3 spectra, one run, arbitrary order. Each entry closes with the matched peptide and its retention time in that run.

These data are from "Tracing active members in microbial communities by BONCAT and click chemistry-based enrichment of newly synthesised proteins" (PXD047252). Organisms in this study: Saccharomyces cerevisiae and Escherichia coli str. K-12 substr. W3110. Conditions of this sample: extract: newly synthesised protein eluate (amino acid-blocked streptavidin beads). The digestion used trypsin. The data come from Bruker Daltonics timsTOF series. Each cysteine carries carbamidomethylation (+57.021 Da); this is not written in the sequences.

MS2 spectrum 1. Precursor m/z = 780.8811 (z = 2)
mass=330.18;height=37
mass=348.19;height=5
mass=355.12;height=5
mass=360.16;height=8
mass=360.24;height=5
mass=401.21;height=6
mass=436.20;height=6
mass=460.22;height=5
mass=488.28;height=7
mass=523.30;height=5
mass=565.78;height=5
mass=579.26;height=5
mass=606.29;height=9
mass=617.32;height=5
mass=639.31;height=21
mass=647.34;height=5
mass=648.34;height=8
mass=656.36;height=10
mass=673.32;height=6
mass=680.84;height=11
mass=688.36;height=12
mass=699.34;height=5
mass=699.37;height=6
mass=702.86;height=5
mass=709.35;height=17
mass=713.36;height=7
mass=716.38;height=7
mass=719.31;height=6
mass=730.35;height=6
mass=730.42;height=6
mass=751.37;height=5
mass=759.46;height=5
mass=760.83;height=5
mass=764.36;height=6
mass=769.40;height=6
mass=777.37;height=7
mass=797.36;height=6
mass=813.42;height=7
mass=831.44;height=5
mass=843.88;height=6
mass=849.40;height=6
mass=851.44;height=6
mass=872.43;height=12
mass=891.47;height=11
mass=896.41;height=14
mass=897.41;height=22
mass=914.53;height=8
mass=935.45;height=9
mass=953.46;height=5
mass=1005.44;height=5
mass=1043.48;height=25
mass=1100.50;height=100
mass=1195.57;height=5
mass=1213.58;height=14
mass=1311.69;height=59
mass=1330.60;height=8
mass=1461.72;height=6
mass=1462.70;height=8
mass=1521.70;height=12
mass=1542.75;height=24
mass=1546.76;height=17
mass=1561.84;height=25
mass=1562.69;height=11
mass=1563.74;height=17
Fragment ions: y5 (639.31), y8 +DAA (896.41), y9 +F (1043.48), y10 +G (1100.50), y11 +L (1213.58), y12++ +F (680.84), y13 +T (1461.72), b3 +VTF (348.19), b8 (851.44), y7-NH3 (764.36), y11-H2O (1195.57), b3-H2O (330.18)
Match: VTFLGFDAATEARY
Estimated probability: 0.99
Competing matches: none
Elution time: 41.1 minutes

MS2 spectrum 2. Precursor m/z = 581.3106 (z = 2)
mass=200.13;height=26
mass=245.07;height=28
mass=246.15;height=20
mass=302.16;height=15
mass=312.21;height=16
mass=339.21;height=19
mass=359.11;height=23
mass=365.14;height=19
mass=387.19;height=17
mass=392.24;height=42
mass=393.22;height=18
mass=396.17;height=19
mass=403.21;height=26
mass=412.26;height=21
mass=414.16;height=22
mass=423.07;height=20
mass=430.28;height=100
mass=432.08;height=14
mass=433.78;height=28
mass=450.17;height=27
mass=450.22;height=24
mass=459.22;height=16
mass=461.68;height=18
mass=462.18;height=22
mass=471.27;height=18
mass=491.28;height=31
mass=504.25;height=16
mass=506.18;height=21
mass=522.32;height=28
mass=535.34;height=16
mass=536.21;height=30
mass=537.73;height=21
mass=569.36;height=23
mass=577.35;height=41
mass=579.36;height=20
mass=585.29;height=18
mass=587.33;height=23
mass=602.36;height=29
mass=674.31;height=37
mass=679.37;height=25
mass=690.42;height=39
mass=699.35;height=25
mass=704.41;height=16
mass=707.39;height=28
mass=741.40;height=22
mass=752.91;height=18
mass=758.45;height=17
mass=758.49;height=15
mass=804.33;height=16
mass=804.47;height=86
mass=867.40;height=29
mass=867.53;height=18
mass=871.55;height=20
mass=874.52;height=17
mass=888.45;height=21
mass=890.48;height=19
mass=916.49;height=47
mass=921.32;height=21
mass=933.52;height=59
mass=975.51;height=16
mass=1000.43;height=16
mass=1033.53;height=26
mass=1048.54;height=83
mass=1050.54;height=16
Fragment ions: y2 +AR (246.15), y4 +LA (430.28), y5 +F (577.35), y6 +L (690.42), y7 +N (804.47), y8 +E (933.52), y9 +D (1048.54), b5 (585.29), b8 +FLA (916.49), ENLF internal (504.25)
Match: LDENLFLAAR
Estimated probability: 0.90
Competing matches: none
Elution time: 38.1 minutes

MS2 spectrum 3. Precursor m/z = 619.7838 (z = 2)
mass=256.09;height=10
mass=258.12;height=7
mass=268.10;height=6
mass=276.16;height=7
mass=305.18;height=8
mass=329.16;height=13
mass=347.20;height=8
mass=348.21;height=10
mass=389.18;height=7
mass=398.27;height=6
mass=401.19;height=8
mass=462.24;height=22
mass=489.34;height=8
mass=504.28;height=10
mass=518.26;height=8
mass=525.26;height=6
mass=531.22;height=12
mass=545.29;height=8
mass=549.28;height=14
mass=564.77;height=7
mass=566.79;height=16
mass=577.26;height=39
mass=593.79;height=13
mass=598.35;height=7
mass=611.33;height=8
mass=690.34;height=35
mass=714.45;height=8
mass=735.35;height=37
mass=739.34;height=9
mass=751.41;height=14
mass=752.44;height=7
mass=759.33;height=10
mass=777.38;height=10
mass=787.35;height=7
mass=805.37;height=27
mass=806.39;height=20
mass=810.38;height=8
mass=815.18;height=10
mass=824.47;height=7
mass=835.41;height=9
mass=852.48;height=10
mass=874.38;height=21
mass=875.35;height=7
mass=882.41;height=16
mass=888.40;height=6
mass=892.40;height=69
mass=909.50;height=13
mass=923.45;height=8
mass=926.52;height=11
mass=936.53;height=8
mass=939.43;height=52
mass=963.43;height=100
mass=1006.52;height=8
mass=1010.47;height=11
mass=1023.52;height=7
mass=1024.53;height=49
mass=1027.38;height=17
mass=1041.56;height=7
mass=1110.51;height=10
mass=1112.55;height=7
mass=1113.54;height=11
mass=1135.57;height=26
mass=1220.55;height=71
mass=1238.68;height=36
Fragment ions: y3 +ATR (347.20), y4 +D (462.24), y5 +D (577.26), y6 +L (690.34), y7 +D (805.37), y8 +S (892.40), y9 +A (963.43), y10 +F (1110.51), y7-H2O (787.35), y8-H2O (874.38), b2-H2O (258.12), b3-H2O (329.16), b5-H2O (531.22), b7-H2O (759.33), b8-NH3 (875.35)
Match: QFASDLDDATR
Estimated probability: 0.99
Competing matches: none
Elution time: 23.4 minutes